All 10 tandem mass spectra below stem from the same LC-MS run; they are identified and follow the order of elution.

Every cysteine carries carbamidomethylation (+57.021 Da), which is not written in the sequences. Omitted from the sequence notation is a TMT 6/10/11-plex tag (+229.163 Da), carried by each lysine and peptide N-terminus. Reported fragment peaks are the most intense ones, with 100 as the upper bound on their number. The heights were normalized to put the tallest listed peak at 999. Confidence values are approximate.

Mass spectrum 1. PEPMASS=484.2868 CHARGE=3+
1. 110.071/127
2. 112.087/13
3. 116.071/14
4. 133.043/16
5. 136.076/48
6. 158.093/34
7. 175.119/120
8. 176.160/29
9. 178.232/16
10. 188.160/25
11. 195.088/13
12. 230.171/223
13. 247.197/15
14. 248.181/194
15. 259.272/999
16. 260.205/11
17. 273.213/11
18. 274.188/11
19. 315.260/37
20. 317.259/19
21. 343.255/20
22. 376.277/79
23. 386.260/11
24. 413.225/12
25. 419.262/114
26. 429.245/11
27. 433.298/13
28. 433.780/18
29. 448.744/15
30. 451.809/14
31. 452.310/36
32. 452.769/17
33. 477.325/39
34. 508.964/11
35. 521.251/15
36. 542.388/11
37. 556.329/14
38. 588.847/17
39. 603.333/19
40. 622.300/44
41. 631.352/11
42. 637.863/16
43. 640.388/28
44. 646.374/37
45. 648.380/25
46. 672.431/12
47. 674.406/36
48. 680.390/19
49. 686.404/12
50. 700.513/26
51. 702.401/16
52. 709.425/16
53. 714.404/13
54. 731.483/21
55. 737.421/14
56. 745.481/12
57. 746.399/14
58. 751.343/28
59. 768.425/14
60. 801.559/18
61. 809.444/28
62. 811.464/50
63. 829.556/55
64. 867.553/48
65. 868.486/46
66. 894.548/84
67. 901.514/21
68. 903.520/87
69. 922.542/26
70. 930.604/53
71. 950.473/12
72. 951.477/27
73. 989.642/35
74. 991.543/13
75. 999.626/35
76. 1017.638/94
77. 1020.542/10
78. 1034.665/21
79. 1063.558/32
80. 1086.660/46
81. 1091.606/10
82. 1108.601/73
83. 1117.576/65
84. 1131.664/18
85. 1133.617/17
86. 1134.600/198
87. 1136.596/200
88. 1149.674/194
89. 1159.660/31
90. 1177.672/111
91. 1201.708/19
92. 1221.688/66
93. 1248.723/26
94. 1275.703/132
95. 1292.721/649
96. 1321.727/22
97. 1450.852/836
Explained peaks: parent (1450.85) | intact tag (230.17) | a6 (1149.67) | y1 (175.12) | b6 (1177.67) | b5 (1017.64) | y7 (1108.60) | b3 (829.56) | b4 (930.60) | y5 (622.30) | a1 (315.26) | b5-18 (999.63) | a5 (989.64) | y1-17 (158.09) | b6-18 (1159.66) | y6 (751.34) | b2 (700.51) | b1 (343.26) | a3 (801.56) | imm(C(cam)) (133.04) | y4 (521.25) | imm(R-17) (112.09) | y2 (274.19)
Candidates:
* IKETSCVR (very likely, 90%)
Modifications: only the fixed ones
Formula: C56[13C]8H113N15[15N]2O18S
Precursor error: +0.4 ppm
Explained intensity: 33%
Cleavages seen: 7 of 7
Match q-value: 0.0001
Source protein: Dihydroorotase (pyrC, P25995)
Taxon: Bacillus subtilis

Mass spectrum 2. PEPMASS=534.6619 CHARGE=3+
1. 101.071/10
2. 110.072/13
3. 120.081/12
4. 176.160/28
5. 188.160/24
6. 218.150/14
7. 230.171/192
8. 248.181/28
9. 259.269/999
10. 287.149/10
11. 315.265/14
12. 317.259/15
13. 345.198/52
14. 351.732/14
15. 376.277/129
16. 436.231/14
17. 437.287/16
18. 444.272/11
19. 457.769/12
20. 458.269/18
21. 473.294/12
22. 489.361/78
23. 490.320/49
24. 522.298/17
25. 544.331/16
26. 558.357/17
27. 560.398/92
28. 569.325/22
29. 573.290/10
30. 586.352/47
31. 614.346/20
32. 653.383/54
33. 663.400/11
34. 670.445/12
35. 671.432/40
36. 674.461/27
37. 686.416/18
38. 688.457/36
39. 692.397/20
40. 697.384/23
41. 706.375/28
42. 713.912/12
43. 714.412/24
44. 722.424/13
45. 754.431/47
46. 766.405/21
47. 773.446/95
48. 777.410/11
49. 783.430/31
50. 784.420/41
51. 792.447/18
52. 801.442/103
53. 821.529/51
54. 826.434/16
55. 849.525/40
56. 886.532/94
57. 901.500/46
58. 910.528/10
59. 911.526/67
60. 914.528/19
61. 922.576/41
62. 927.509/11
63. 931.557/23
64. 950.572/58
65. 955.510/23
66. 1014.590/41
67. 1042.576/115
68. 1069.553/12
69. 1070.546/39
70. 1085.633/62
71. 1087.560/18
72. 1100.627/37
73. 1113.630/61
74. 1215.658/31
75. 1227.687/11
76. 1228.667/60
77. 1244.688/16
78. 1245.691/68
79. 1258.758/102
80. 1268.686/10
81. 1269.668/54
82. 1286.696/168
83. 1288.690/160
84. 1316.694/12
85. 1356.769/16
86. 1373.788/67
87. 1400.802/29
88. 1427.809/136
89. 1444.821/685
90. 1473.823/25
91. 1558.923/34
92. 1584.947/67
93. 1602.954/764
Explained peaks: intact tag (230.17) | y1 (376.28) | b5 (801.44) | a5 (773.45) | a6 (886.53) | y3 (560.40) | y2 (489.36) | a8 (1085.63) | b8 (1113.63) | b3 (586.35) | b5-17 (784.42) | y4-17 (671.43) | y4 (688.46) | b5-18 (783.43) | b4 (714.41) | b4-17 (697.38) | b3-17 (569.33) | b6 (914.53) | a4 (686.42) | a3 (558.36) | b6^2 (457.77) | y4-18 (670.45) | imm(Q) (101.07)
Candidates:
* RAEQSLQALK (very likely, 90%)
Modifications: only the fixed ones
Formula: C64[13C]8H126N18[15N]2O20
Precursor error: -1.7 ppm
Explained intensity: 21%
Cleavages seen: 7 of 9
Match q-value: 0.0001
Source protein: Calcium-transporting ATPase (yloB, O34431)
Taxon: Bacillus subtilis

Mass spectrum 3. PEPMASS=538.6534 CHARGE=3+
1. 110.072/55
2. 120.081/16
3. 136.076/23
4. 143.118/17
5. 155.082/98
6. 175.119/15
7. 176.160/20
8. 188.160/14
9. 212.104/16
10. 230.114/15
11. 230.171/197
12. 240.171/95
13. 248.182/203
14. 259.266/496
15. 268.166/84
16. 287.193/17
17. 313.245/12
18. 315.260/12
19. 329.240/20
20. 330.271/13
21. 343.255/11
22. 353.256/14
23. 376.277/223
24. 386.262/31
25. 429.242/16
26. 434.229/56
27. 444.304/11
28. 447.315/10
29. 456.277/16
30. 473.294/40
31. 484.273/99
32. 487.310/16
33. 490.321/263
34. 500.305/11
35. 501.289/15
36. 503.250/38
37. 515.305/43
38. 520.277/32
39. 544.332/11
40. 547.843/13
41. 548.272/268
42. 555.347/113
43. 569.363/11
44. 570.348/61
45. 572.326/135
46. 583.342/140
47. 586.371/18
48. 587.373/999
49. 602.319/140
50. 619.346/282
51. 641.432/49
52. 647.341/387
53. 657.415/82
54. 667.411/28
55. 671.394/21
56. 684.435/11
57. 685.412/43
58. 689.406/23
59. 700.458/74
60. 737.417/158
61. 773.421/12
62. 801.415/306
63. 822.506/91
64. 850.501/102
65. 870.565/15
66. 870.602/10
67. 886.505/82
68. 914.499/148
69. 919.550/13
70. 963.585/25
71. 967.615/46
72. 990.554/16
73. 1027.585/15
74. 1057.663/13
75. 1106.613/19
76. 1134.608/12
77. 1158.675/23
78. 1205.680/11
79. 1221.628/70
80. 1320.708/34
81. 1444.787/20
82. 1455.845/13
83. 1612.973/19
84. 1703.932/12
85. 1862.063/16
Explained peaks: y3 (587.37) | b4 (647.34) | b6 (801.42) | a4 (619.35) | b3 (548.27) | y2 (490.32) | y1 (376.28) | intact tag (230.17) | b6-64 (737.42) | b7 (914.50) | b4-64 (583.34) | b7-64 (850.50) | b3-64 (484.27) | int. PG (155.08) | int. PGI (268.17) | a7 (886.51) | y4 (700.46) | y3-17 (570.35) | b2 (434.23) | y7 (967.62) | y2-17 (473.29) | a3 (520.28) | b8-64 (963.59) | b1 (287.19) | int. PN (212.10) | b8 (1027.59) | y6 (870.57) | a6 (773.42) | y3-18 (569.36)
Candidates:
* GM[+15.9949]NVPGILPNK (near certain, 99%)
Modifications: oxidation on M2
Formula: C66[13C]8H126N16[15N]2O19S
Precursor error: +0.4 ppm
Explained intensity: 65%
Cleavages seen: 10 of 10
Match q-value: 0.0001
Source protein: Spore coat protein I (cotI, O34656)
Taxon: Bacillus subtilis

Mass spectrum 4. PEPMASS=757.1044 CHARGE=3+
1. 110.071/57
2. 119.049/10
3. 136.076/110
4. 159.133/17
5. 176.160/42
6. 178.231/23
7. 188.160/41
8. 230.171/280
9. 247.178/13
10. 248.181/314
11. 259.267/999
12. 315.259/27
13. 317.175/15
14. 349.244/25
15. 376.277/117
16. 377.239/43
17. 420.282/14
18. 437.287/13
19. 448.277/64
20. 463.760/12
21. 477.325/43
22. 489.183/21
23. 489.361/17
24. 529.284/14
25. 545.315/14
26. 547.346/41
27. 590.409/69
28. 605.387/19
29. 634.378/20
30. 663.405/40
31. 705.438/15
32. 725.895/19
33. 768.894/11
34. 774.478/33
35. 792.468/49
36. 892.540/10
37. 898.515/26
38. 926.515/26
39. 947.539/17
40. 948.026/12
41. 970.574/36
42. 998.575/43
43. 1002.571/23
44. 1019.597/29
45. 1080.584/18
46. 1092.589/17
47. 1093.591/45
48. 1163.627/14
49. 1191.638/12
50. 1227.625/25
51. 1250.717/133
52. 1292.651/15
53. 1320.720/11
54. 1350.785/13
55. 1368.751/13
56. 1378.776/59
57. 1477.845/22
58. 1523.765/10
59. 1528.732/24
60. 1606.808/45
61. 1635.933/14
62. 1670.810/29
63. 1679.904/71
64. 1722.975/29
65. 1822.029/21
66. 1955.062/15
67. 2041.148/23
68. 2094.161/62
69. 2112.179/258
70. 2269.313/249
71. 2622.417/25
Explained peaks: intact tag (230.17) | parent (2269.31) | b8 (1250.72) | y1 (376.28) | b12 (1679.90) | y3 (590.41) | b2 (448.28) | b9 (1378.78) | y5 (792.47) | b1 (377.24) | b3 (547.35) | y7 (1019.60) | y12 (1722.98) | a1 (349.24) | y7-17 (1002.57) | b10 (1477.85) | y13 (1822.03) | b4 (634.38) | y2 (489.36) | y4 (705.44) | y11 (1635.93) | a2 (420.28) | a9 (1350.79) | y9 (1191.64)
Candidates:
* FAVSSKGDQVSDTLK (near certain, 99%)
Modifications: only the fixed ones
Formula: C92[13C]12H172N21[15N]3O31
Precursor error: -0.9 ppm
Explained intensity: 34%
Cleavages seen: 12 of 14
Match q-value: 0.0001
Source protein: NAD kinase 1 (ppnKA, O31612)
Taxon: Bacillus subtilis

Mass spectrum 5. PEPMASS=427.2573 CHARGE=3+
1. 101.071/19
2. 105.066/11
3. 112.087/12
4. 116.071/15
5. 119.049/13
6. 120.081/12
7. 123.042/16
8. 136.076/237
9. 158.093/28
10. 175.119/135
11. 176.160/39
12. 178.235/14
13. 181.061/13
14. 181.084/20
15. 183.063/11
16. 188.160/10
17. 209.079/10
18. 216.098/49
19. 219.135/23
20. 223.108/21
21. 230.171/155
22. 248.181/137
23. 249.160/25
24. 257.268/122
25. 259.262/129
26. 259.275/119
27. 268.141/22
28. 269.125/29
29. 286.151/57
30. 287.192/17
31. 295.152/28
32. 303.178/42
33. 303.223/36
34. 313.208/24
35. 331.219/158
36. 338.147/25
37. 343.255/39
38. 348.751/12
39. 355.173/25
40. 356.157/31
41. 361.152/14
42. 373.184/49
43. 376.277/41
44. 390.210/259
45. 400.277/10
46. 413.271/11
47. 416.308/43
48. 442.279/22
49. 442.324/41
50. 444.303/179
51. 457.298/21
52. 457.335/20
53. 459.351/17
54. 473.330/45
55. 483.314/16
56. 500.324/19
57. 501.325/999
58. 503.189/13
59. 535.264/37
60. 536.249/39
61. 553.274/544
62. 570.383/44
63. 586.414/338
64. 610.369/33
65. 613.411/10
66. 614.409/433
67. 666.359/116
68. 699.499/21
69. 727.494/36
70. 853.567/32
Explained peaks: b3 (501.33) | y4 (553.27) | b4 (614.41) | a4 (586.41) | y3 (390.21) | imm(Y) (136.08) | b2 (444.30) | b1 (331.22) | intact tag (230.17) | y1 (175.12) | y5 (666.36) | y2-17 (286.15) | int. SQ (216.10) | y3-17 (373.18) | a3 (473.33) | a2 (416.31) | y2 (303.18) | y4-17 (536.25) | y4-18 (535.26) | a1 (303.22) | b5 (727.49) | y1-17 (158.09) | a5 (699.50) | imm(Q) (101.07) | b3-18 (483.31) | imm(R-17) (112.09)
Candidates:
* TLGLIYSQR (near certain, 99%)
Modifications: only the fixed ones
Formula: C55[13C]4H99N14[15N]O16
Precursor error: +0.2 ppm
Explained intensity: 75%
Cleavages seen: 8 of 8
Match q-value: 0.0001
Source protein: Adenylosuccinate lyase (purB, P12047)
Taxon: Bacillus subtilis

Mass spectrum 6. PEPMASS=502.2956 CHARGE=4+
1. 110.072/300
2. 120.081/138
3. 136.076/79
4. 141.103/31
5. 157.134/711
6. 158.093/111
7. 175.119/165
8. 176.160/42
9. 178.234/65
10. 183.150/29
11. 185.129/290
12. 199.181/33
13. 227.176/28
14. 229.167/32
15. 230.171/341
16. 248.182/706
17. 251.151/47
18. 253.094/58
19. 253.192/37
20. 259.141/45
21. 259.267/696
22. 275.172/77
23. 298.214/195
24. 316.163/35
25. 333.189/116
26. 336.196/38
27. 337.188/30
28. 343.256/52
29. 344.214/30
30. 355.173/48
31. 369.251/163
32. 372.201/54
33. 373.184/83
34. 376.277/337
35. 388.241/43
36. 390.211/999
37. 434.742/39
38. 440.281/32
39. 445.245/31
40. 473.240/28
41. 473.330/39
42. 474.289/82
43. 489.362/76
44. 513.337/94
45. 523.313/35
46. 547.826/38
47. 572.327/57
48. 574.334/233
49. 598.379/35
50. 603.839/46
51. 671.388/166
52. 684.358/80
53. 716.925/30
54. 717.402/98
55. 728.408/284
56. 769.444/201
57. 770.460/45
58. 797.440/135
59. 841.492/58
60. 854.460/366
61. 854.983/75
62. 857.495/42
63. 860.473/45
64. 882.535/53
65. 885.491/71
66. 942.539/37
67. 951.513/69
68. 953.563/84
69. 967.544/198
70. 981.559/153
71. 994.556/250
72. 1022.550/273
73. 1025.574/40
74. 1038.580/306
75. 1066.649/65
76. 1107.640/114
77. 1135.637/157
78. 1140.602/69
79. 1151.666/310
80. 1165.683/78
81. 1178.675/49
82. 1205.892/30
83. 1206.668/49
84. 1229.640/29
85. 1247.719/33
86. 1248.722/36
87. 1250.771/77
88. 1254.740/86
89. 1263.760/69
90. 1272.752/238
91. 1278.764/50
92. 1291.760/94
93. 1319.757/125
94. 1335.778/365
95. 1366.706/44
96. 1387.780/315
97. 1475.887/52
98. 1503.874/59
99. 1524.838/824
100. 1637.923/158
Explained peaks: y4 (390.21) | b11 (1335.78) | intact tag (230.17) | imm(H) (110.07) | y8 (728.41) | y6 (574.33) | int. IIA (298.21) | y7 (671.39) | y1 (175.12) | y3 (333.19) | y1-17 (158.09) | y4-17 (373.18) | b9 (1165.68) | a10 (1250.77) | y12-18 (1140.60) | b13 (1503.87) | y9 (841.49) | y4-18 (372.20) | a13 (1475.89) | b10 (1278.76) | y2-17 (259.14) | y11-18 (1025.57) | y7^2 (336.20) | y10 (942.54) | y3-17 (316.16) | b12^2 (716.93)
Candidates:
* AIIAIHDTTLGPALGGTR (near certain, 98%)
Modifications: only the fixed ones
Formula: C86[13C]4H153N24[15N]O26
Precursor error: +0.5 ppm
Explained intensity: 29%
Cleavages seen: 9 of 17
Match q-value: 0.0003
Source protein: Leucine dehydrogenase (yqiT, P54531)
Taxon: Bacillus subtilis

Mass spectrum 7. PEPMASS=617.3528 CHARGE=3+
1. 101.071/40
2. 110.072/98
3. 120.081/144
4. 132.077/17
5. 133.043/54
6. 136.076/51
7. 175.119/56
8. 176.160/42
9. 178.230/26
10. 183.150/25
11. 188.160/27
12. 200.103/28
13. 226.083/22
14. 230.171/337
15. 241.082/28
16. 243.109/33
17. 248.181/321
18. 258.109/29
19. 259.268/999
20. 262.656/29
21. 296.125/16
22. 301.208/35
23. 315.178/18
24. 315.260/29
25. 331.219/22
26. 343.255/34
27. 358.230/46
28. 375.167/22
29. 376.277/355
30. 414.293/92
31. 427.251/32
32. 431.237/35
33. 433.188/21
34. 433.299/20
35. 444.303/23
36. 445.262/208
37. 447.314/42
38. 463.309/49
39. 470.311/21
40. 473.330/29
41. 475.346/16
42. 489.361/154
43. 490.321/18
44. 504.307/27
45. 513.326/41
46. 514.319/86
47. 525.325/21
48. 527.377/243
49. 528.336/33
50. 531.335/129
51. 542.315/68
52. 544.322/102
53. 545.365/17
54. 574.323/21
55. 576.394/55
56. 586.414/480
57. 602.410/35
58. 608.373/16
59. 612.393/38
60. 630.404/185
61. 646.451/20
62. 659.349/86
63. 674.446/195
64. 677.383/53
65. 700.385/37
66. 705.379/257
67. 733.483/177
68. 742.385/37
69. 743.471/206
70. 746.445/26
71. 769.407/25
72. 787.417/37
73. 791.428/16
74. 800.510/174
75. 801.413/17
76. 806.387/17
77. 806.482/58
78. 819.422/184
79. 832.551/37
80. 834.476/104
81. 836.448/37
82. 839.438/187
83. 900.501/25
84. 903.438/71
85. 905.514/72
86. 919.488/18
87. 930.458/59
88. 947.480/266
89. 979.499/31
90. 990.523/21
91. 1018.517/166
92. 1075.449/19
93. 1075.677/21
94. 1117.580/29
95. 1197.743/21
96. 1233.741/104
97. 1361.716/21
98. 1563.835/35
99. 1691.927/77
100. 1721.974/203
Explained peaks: y3 (586.41) | y1 (376.28) | intact tag (230.17) | b6 (947.48) | b4 (705.38) | b2 (445.26) | b5 (819.42) | y4 (733.48) | b7 (1018.52) | y2 (489.36) | imm(F) (120.08) | a3 (514.32) | b3 (542.32) | b6-17 (930.46) | a4 (677.38) | imm(Y) (136.08) | b1 (358.23) | imm(Q) (101.07) | y5 (832.55) | b2-18 (427.25) | b8 (1117.58) | int. PYN (375.17) | a7 (990.52) | b10 (1361.72) | a6 (919.49) | b5-18 (801.41) | a5 (791.43)
Candidates:
* QSPYNQAVFPLK (very likely, 90%)
Modifications: only the fixed ones
Formula: C81[13C]8H138N18[15N]2O22
Precursor error: -7.4 ppm
Explained intensity: 39%
Cleavages seen: 11 of 11
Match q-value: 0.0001
Source protein: Putative teichuronic acid biosynthesis glycosyltransferase TuaH (tuaH, O32267)
Taxon: Bacillus subtilis

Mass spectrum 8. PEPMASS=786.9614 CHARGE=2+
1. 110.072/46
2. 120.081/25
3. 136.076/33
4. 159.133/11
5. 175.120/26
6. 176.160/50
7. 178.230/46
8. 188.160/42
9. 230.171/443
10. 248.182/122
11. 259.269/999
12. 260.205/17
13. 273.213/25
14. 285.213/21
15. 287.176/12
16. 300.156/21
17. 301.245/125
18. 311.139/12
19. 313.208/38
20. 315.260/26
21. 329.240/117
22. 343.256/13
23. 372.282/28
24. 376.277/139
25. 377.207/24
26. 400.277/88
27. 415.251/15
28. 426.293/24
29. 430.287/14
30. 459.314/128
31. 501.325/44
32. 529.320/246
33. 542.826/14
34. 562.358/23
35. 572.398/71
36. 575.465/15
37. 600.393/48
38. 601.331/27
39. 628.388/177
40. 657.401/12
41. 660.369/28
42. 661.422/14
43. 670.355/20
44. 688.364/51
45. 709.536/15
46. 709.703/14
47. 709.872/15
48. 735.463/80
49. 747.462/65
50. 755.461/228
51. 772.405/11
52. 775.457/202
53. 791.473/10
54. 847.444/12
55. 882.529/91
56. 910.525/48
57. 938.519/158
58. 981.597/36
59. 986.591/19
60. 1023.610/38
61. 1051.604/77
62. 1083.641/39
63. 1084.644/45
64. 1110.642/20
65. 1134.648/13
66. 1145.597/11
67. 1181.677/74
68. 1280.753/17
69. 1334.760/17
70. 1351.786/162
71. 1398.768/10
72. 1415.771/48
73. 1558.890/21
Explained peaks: intact tag (230.17) | y1 (376.28) | y7+i (1084.64) | y7 (1083.64) | b2-64 (426.29) | b1 (377.21) | y2 (562.36) | y6 (986.59) | y3 (661.42)
Candidates:
* M[+15.9949]LPPVEVWK (very likely, 90%)
Modifications: oxidation on M1
Formula: C69[13C]8H123N13[15N]2O17S
Precursor error: -4.4 ppm
Explained intensity: 15%
Cleavages seen: 6 of 8
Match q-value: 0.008
Source protein: Transcription-repair-coupling factor (mfd, P37474)
Taxon: Bacillus subtilis

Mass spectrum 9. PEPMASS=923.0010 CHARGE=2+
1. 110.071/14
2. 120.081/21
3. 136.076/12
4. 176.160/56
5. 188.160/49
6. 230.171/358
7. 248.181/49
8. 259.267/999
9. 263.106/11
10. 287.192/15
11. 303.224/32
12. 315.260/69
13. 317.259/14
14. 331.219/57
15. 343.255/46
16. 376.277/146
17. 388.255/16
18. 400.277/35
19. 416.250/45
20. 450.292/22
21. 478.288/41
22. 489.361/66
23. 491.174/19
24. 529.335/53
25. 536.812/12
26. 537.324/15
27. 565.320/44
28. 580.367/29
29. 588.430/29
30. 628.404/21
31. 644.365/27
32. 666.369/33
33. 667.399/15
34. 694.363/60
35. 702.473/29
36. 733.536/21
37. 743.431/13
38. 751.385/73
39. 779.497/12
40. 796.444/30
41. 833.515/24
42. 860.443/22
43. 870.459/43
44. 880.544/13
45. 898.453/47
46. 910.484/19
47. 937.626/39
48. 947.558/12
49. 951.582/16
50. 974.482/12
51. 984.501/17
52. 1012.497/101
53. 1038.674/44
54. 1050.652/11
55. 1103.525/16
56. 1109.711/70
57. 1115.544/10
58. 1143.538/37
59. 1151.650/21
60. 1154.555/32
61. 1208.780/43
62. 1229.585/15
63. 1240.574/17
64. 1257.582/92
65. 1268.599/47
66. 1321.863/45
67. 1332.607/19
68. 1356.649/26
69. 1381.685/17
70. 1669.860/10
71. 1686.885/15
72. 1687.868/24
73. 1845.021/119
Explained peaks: intact tag (230.17) | y1 (376.28) | b7 (1012.50) | b9 (1257.58) | b5 (751.39) | y2 (489.36) | b4 (694.36) | b1 (331.22) | b6 (898.45) | b3 (565.32) | a6 (870.46) | b2 (478.29) | b8 (1143.54) | a4 (666.37) | a1 (303.22) | y4 (702.47) | y3 (588.43) | b10 (1356.65) | y5 (833.52) | a2 (450.29) | imm(F) (120.08) | y8 (1151.65) | a7 (984.50) | a3 (537.32) | a9 (1229.59) | y6 (947.56) | a8 (1115.54)
Candidates:
* TFSEGFNMNVIK (near certain, 99%)
Modifications: only the fixed ones
Formula: C78[13C]8H135N17[15N]2O23S
Precursor error: -1.8 ppm
Explained intensity: 39%
Cleavages seen: 11 of 11
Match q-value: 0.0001
Source protein: GMP synthase [glutamine-hydrolyzing] (guaA, P29727)
Taxon: Bacillus subtilis

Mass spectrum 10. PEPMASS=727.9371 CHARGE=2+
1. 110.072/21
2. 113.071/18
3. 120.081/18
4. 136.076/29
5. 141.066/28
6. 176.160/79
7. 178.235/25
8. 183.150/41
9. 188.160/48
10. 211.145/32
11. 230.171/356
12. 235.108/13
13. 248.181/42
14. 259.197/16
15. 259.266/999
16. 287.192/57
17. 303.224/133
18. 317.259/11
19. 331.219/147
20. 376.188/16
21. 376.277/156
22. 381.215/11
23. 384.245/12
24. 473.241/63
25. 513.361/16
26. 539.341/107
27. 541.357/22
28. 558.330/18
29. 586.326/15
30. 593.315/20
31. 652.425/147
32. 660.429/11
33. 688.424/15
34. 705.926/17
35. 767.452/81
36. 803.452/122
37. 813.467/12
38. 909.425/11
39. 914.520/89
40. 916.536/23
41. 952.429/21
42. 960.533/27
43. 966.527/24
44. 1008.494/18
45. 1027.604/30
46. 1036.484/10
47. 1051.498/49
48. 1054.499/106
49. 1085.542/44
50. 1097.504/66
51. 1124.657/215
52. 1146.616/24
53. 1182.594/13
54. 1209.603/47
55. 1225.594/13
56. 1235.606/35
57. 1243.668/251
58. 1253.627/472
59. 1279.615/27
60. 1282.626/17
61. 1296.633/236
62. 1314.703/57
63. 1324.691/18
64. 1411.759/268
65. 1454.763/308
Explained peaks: intact tag (230.17) | y7 (1124.66) | y1 (376.28) | y3 (652.43) | b1 (331.22) | a1 (303.22) | b5 (803.45) | y2 (539.34) | y5 (914.52) | y4 (767.45) | int. PLFD (473.24) | y6 (1027.60) | imm(Y) (136.08) | b6 (916.54) | b3 (541.36) | imm(F) (120.08) | int. LFD (376.19) | a3 (513.36) | int. PLFDL (586.33) | b4 (688.42) | a4 (660.43)
Candidates:
* TPLFDLYK (near certain, 99%)
Modifications: only the fixed ones
Formula: C65[13C]8H113N11[15N]2O17
Precursor error: +0.7 ppm
Explained intensity: 33%
Cleavages seen: 7 of 7
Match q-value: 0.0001
Source protein: Aminomethyltransferase (gcvT, P54378)
Taxon: Bacillus subtilis

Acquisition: The origin of the sample is Bacillus subtilis PY79. Sample details: strain: PY79; material: mature spores; extract: high pH reversed-phase peptide fraction; fraction: 6. Peptides were produced with trypsin as the protease. The mass spectrometer was Orbitrap Fusion.